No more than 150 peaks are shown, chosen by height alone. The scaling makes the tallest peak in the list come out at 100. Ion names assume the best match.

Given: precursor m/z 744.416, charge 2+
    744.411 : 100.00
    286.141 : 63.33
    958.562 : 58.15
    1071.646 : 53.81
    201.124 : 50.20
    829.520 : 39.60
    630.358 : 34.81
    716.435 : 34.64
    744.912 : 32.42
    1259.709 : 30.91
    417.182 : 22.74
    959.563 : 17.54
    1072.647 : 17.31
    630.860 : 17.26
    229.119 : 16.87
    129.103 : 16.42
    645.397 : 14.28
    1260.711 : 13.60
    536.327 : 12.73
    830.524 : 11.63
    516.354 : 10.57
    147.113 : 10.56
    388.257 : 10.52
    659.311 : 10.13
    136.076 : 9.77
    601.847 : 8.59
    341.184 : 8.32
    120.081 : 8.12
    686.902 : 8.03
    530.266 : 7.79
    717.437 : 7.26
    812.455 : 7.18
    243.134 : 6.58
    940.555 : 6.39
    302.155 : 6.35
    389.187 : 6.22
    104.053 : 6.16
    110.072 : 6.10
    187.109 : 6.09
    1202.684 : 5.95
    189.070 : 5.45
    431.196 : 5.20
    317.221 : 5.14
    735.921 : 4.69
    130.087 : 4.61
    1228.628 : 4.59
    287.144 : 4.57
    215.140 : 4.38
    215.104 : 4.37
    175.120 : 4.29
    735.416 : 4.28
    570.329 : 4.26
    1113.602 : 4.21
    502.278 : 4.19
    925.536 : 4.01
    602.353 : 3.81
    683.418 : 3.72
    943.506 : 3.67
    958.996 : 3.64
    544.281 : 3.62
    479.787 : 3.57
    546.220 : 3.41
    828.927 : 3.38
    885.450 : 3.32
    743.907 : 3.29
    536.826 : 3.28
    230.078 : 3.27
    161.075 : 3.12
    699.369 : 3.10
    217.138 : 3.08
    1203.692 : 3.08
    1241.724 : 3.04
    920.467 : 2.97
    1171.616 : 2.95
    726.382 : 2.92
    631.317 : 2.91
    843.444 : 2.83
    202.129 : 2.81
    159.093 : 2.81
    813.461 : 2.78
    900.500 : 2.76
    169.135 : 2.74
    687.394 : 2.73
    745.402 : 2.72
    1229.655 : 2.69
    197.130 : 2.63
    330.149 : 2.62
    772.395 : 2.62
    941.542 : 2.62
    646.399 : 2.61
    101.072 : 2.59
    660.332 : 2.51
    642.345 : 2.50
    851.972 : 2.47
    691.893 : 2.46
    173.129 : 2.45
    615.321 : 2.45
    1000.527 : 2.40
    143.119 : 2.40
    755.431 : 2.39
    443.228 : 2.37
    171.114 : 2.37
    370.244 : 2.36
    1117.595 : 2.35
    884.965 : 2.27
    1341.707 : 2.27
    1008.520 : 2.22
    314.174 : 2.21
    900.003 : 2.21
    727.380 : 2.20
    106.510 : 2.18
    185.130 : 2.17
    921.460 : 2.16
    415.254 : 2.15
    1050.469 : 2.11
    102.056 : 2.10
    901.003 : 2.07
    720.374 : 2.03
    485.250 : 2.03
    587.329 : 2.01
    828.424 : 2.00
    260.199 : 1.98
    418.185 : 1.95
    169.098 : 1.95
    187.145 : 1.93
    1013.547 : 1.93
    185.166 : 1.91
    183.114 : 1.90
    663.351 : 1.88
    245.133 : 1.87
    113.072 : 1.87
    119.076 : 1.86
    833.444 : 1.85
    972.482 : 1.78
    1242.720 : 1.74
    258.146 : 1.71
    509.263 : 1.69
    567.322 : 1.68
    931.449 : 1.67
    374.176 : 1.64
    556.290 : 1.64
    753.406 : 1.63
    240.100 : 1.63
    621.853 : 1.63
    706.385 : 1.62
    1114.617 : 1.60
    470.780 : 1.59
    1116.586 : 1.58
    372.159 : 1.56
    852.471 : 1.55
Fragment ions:
102.056: imm(E)
104.053: imm(M)
129.103: y1-H2O
130.087: y1-NH3
143.119: int IG-CO
147.113: y1
161.075: int GM-CO
171.114: int IG
185.130: int LA
189.070: int GM
201.124: a2
202.129: a2 M+1
215.140: int LE-CO
217.138: int ML-CO
229.119: b2
243.134: int LE
245.133: int ML
258.146: a3
260.199: y2
286.141: b3
287.144: b3 M+1
302.155: int IGM
314.174: int ELA
317.221: y3
370.244: y4-H2O
374.176: int MLE
388.257: y4
389.187: a4
417.182: b4
418.185: b4 M+1
431.196: int GMLE
470.780: y9-H2O^2
479.787: y9^2
516.354: y5
530.266: b5
536.327: y10^2
536.826: y10^2 M+1
601.847: y11^2
602.353: y11^2 M+1
630.358: y12^2
630.860: y12^2 M+1
631.317: a6
645.397: y6
646.399: y6 M+1
659.311: b6
686.902: y13^2
716.435: y7
717.437: y7 M+1
735.416: parent-H2O^2
735.921: parent-H2O^2 M+1
744.411: parent^2
744.912: parent^2 M+1
772.395: b7
829.520: y8
830.524: y8 M+1
940.555: y9-H2O
941.542: y9-NH3
958.562: y9
959.563: y9 M+1
972.482: b9
1071.646: y10
1072.647: y10 M+1
1171.616: b11
1202.684: y11
1203.692: y11 M+1
1228.628: b12
1259.709: y12
1260.711: y12 M+1
1341.707: b13
First choice: DIGMLELAEKAGIK, almost certain
Mods: none; Elemental formula: C65H114N16O21S; Explained intensity: 79%; Bonds covered: 13 of 13; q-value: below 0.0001; Protein's organism: Methanococcus maripaludis; Observed mass: 1486.817 Da; Residues the ladder does not order: none

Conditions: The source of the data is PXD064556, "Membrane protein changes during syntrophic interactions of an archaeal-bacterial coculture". Species listed for the study: Nitratidesulfovibrio vulgaris str. Hildenborough and Methanococcus maripaludis S2. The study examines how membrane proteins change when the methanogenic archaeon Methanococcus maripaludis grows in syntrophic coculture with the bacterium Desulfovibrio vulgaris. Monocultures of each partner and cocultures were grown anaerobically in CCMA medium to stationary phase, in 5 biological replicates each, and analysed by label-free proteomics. Sample conditions: material: whole cells; medium: CCMA medium, anaerobic, 37 °C; time: stationary phase. The proteins were cleaved with trypsin. Recorded with HCD fragmentation (instrument: Orbitrap Exploris 480).